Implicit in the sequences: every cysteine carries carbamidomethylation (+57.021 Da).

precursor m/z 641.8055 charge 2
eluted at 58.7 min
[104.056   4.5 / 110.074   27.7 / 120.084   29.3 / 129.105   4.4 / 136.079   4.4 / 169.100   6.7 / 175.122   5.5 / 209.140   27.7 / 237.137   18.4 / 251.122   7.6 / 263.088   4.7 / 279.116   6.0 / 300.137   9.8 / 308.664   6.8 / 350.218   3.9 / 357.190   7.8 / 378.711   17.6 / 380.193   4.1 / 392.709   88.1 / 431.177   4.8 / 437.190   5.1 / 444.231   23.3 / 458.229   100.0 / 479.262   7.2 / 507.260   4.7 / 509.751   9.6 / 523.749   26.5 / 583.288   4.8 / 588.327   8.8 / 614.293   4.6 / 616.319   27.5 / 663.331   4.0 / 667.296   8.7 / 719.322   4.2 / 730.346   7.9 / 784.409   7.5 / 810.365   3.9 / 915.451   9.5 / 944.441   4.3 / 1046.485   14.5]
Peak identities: 209.140 (a2) | 237.137 (b2) | 251.122 (int(MF-CO)) | 263.088 (int(MM)) | 279.116 (int(MF)) | 300.137 (int(PAM)) | 308.664 (b5++) | 350.218 (b3) | 357.190 (b6++) | 380.193 (int(IEH)) | 392.709 (b7++) | 431.177 (int(PAMM)) | 458.229 (b8++) | 479.262 (b4) | 523.749 (b9++) | 588.327 (a5) | 616.319 (b5) | 667.296 (y6) | 784.409 (b7) | 915.451 (b8) | 1046.485 (b9)
Candidates:
1. HVIEHPAMMFA (prob. 99%)
Formula: C58H87N15O14S2; Precursor error: -2.6 ppm; Explained intensity: 69%; Cleavages seen: 8 of 10; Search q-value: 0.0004; Precursor neutral mass: 1281.596 Da; Order not fixed by the main ion series: H1-V2, F10-A11
Probably co-isolated: HAGGNPANFLDVGGGASPER/3 at m/z 641.64, with 437.190 (b5) | 719.322 (b8) | 730.346 (y8) | 944.441 (y10)

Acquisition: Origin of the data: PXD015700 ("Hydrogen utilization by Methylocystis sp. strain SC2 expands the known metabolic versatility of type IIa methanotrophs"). In terms of species, the sample is from Methylocystis hydrogenophila. Conditions of this sample: strain: SC2; material: cells. The peptides result from digestion with trypsin. The mass spectrometer was Q Exactive.